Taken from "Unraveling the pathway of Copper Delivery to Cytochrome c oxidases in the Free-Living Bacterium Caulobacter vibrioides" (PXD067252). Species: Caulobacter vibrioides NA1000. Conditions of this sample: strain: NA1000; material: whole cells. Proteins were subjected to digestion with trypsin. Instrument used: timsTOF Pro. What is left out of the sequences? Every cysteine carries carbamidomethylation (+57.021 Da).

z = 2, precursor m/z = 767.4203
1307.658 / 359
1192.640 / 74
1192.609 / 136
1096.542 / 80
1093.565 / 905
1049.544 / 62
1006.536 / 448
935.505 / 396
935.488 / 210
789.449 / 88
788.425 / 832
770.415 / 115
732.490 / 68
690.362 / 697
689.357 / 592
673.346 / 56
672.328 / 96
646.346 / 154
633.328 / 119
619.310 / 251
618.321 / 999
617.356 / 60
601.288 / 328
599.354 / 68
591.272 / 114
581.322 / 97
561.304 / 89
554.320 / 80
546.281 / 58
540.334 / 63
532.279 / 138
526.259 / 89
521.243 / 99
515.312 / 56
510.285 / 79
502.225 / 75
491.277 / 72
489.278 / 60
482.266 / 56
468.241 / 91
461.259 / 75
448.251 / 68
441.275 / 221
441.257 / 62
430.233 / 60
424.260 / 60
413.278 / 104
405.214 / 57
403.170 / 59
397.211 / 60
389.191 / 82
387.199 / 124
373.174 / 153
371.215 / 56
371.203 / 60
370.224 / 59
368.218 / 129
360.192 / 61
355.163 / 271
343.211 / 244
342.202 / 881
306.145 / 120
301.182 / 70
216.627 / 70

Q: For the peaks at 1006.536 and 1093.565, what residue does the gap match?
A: For a gap of 87.029, the match is serine (S), with residue mass 87.032.

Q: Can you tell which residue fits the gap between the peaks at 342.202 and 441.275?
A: The two peaks differ by 99.073; this matches valine (V), residue mass 99.068.

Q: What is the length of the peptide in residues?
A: 15 residues in total.

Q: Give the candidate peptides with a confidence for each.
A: IIDVSAFVAGTGLDR (confident)

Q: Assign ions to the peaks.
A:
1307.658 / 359 y13
1192.640 / 74 y12
1192.609 / 136 n/a
1096.542 / 80 n/a
1093.565 / 905 y11
1049.544 / 62 n/a
1006.536 / 448 y10
935.505 / 396 n/a
935.488 / 210 y9
789.449 / 88 n/a
788.425 / 832 y8
770.415 / 115 y8-H2O
732.490 / 68 n/a
690.362 / 697 n/a
689.357 / 592 y7
673.346 / 56 n/a
672.328 / 96 y7-NH3
646.346 / 154 n/a
633.328 / 119 n/a
619.310 / 251 n/a
618.321 / 999 y6
617.356 / 60 n/a
601.288 / 328 y6-NH3
599.354 / 68 n/a
591.272 / 114 n/a
581.322 / 97 n/a
561.304 / 89 y5
554.320 / 80 n/a
546.281 / 58 n/a
540.334 / 63 n/a
532.279 / 138 n/a
526.259 / 89 n/a
521.243 / 99 n/a
515.312 / 56 n/a
510.285 / 79 n/a
502.225 / 75 n/a
491.277 / 72 n/a
489.278 / 60 n/a
482.266 / 56 n/a
468.241 / 91 n/a
461.259 / 75 n/a
448.251 / 68 n/a
441.275 / 221 b4
441.257 / 62 n/a
430.233 / 60 n/a
424.260 / 60 n/a
413.278 / 104 a4
405.214 / 57 internal-VSAF
403.170 / 59 n/a
397.211 / 60 n/a
389.191 / 82 n/a
387.199 / 124 n/a
373.174 / 153 internal-DVSA
371.215 / 56 n/a
371.203 / 60 n/a
370.224 / 59 n/a
368.218 / 129 n/a
360.192 / 61 n/a
355.163 / 271 n/a
343.211 / 244 n/a
342.202 / 881 b3
306.145 / 120 internal-SAF
301.182 / 70 n/a
216.627 / 70 n/a

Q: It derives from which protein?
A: CheE protein (cheE, A0A0H3C6W4), residues 79 to 93.

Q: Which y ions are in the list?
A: y5, y6, y7, y8, y9, y10, y11, y12 and y13.

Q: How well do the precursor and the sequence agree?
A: Calculated m/z: 767.4172; error: +4.0 ppm.